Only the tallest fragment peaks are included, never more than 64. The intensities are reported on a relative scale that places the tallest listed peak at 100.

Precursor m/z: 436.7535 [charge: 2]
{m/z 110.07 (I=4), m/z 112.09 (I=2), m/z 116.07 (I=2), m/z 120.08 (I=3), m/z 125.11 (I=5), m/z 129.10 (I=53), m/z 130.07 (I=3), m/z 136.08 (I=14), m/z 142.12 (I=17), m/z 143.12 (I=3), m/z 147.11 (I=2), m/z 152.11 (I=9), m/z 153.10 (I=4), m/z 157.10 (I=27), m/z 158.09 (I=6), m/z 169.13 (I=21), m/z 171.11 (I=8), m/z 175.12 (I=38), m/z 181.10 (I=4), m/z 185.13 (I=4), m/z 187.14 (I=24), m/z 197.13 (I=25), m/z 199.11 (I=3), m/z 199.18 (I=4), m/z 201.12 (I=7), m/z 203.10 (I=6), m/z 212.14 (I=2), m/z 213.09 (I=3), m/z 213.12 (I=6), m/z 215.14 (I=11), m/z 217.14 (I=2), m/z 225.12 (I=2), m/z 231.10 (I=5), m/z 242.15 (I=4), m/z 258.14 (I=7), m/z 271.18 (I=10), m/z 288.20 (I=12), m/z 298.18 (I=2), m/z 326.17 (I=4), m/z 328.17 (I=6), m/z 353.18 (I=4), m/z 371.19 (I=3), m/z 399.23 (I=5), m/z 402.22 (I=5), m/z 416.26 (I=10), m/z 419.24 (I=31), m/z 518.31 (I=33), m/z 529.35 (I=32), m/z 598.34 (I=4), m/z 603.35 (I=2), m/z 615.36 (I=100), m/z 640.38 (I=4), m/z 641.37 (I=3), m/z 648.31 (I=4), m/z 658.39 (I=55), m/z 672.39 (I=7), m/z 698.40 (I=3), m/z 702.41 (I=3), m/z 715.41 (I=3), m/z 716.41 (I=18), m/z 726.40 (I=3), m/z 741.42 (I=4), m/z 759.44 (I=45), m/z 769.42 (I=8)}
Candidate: GVTPVMLR [0.99]
PTMs: none
Theoretical neutral mass: 871.4950 Da
Mass error: -2.9 ppm
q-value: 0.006
Interpreted peaks:
imm R-NH3 112.09
a2 129.10
b2 157.10
y1-NH3 158.09
int(PV-CO) 169.13
int(TP-CO) 171.11
y1 175.12
int(TP-H2O) 181.10
int(PV) 197.13
int(TP) 199.11
int(VT) 201.12
b3 258.14
y2-NH3 271.18
y2 288.20
int(VTP) 298.18
int(PVM) 328.17
y7-H2O^2 399.23
y3-NH3 402.22
y3 419.24
y4 518.31
y5-NH3 598.34
y5 615.36
y6 716.41

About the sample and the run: Organisms in this study: Spodoptera frugiperda and Trichoplusia ni. Sample conditions: strain: Sf21; material: cells; extract: tryptic peptides, high pH reversed-phase prefractionated; method: MaxQuant Andromeda peak list, HCD FTMS. Proteins were proteolysed with trypsin. Peaks come from MaxQuant's processed lists, in which most multiply charged fragments are given as 1+.